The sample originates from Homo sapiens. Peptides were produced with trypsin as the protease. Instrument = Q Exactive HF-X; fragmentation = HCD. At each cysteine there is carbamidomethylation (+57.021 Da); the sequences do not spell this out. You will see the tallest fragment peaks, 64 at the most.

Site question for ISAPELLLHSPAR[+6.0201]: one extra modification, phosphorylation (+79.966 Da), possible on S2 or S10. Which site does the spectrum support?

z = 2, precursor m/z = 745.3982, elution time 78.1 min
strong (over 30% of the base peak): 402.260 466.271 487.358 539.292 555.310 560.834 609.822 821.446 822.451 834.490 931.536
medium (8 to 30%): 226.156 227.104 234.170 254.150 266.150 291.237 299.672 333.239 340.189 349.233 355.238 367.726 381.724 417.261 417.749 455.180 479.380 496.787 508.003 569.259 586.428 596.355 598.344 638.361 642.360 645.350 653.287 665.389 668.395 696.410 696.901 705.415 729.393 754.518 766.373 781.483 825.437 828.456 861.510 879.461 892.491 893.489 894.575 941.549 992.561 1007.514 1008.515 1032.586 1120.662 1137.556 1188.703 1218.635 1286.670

The peptide is ISAPELLLHS[+79.9663]PAR[+6.0201], with the modification on S10. When tested against y10^2 at 609.822, y5 at 653.287 and y7 at 879.461, the placement at S10 holds and the placement at S2 does not.

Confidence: 0.99
Peak identities: 254.150 (b3-18), 340.189 (int(PEL)), 349.233 (y3), 555.310 (y5-98), 560.834 (y10-98^2), 596.355 (y11-98^2), 609.822 (y10^2), 645.350 (y11^2), 653.287 (y5), 668.395 (y6-98), 696.410 (precursor-98^2), 766.373 (y6), 781.483 (y7-98), 879.461 (y7), 894.575 (y8-98), 1120.662 (y10-98), 1218.635 (y10)